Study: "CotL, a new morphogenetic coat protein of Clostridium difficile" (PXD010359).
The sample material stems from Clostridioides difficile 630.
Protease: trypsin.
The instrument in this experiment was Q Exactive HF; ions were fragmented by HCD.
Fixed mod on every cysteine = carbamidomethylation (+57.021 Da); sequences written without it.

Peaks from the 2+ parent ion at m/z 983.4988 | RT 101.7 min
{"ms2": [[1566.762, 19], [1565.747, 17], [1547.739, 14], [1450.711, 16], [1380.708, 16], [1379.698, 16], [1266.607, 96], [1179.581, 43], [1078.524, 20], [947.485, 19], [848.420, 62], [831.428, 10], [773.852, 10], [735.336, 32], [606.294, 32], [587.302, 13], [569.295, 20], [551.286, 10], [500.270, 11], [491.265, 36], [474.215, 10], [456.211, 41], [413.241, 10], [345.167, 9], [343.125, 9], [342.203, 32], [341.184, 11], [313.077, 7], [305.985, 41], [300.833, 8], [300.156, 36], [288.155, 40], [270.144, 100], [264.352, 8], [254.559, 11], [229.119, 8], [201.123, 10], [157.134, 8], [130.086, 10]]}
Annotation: y4 = 491.265, y5 = 606.294, y6 = 735.336, y7 = 848.420, y8 = 947.485, y9 = 1078.524, y10 = 1179.581, y11 = 1266.607, y12 = 1379.698, y13 = 1450.711, y14 = 1565.747, b3 = 288.155, b6 = 587.302, y1-NH3 = 130.086, y14-H2O = 1547.739, b3-H2O = 270.144, b6-H2O = 569.295, int(SI) = 201.123, int(ID) = 229.119, int(IDA) = 300.156, int(IID) = 342.203, int(IIDA) = 413.241, y12+i = 1380.708, y14+i = 1566.762
Leading candidate: SSIIDALSTMVIEDNMVK
Assignment confidence: 99%
Alternative assignments: nothing close
PTMs: none
Chemical formula: C83H144N20O30S2
Precursor error: +1.6 ppm
Explained intensity: 78%
Cleavages seen: 12 of 17
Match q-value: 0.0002
From protein: Glyceraldehyde-3-phosphate dehydrogenase (gapB, Q186X6)
Location: 294-311
Order not fixed by the main ion series: S1-I3, N15-K18